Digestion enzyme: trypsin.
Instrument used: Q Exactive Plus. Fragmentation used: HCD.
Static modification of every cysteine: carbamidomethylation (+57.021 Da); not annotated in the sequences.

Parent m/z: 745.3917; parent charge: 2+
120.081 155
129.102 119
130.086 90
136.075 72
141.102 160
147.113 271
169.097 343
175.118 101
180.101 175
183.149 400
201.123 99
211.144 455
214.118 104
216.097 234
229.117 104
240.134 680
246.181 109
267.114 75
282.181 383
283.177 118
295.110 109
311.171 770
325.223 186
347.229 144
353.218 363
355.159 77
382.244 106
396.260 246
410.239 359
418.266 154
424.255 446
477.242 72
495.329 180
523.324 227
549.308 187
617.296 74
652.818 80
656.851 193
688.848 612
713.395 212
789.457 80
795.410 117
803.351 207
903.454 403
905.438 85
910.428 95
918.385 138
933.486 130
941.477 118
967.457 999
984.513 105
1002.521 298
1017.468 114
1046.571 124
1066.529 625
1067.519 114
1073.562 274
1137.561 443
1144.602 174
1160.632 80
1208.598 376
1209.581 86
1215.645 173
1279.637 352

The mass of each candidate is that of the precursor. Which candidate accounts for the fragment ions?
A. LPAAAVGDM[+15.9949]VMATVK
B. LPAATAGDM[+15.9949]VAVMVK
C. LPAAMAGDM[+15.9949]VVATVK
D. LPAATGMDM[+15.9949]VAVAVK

A (LPAAAVGDM[+15.9949]VMATVK).

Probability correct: 0.98
Annotation: 129.102 (y1-H2O), 130.086 (y1-NH3), 141.102 (internal PA-CO), 147.113 (y1), 169.097 (internal PA), 183.149 (a2), 201.123 (internal TV), 211.144 (b2), 214.118 (internal AAA), 240.134 (internal PAA), 246.181 (y2), 282.181 (b3), 311.171 (internal PAAA), 325.223 (a4), 347.229 (y3), 353.218 (b4), 396.260 (a5), 410.239 (internal PAAAV), 418.266 (y4), 424.255 (b5), 495.329 (a6), 523.324 (b6), 549.308 (y5), 656.851 (y14-CH4SO^2+), 688.848 (y14^2+), 713.395 (precursor-CH4SO^2+), 795.410 (y7), 903.454 (y9-CH4SO), 910.428 (y8), 941.477 (b10), 967.457 (y9), 1002.521 (y10-CH4SO), 1066.529 (y10), 1073.562 (y11-CH4SO), 1137.561 (y11), 1144.602 (y12-CH4SO), 1208.598 (y12), 1215.645 (y13-CH4SO), 1279.637 (y13)